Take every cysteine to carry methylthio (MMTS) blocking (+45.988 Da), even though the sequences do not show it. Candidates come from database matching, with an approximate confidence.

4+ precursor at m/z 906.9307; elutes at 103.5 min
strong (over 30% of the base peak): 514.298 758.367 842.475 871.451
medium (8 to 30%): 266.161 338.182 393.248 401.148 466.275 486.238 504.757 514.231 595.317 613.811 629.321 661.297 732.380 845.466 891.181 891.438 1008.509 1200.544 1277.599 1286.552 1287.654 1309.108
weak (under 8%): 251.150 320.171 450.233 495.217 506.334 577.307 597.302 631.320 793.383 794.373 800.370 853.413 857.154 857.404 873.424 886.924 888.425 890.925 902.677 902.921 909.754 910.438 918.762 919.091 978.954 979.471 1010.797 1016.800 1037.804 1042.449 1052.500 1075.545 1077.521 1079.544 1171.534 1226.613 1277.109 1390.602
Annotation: 514.298 y4, 629.321 y5 +D, 758.367 y6 +E, 871.451 y7 +I, 1008.509 y8 +H, 504.757 y8++, 1079.544 y9 +A, 1226.613 y10 +F, 613.811 y10++, 853.413 y14++, 910.438 y15++ +N, 978.954 y16++ +H, 1052.500 y17++ +F, 1010.797 y26+++, 338.182 b3 +SLH, 466.275 b4 +K, 595.317 b5 +E, 732.380 b6 +H, 845.466 b7 +L, 1075.545 b9 +TE, 800.370 b21+++, 1309.108 b23++ +FA, 918.762 b24+++ +H, 1037.804 b27+++ +IED, 320.171 b3-H2O, 577.307 b5-H2O, 890.925 precursor-CH4SO++++, 902.677 precursor-NH3++++, 251.150 int. LH, 266.161 int. HK, 495.217 int. HIED, 891.181 precursor-CH4SO++++ iso1, 891.438 precursor-CH4SO++++ iso2, 902.921 precursor-NH3++++ iso1, 919.091 b24+++ iso1
Ranking:
1) SLHKEHLTEGGNM(+15.99)AFHNHLNDFAHIEDPLER (0.99)
Theoretical neutral mass: 3623.6964 Da
Precursor error: -0.7 ppm
Explained intensity: 60%
Backbone bonds with an ion: 17 of 30
Source protein: Inorganic phosphate transporter PHO84 (PHO84, P25297)
Residues: 15-45
Organism: Saccharomyces cerevisiae
Neutral mass: 3623.694 Da
Order not fixed by the main ion series: S1-H3, T8-E9, G10-A14, H18-D21, P28-R31

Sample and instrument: Organism of origin: Saccharomyces cerevisiae. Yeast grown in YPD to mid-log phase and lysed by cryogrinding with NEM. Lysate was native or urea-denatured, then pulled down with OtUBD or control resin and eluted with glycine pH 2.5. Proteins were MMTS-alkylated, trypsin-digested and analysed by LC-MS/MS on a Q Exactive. Proteins were cut into peptides with trypsin. Mass spectrometer: Q Exactive.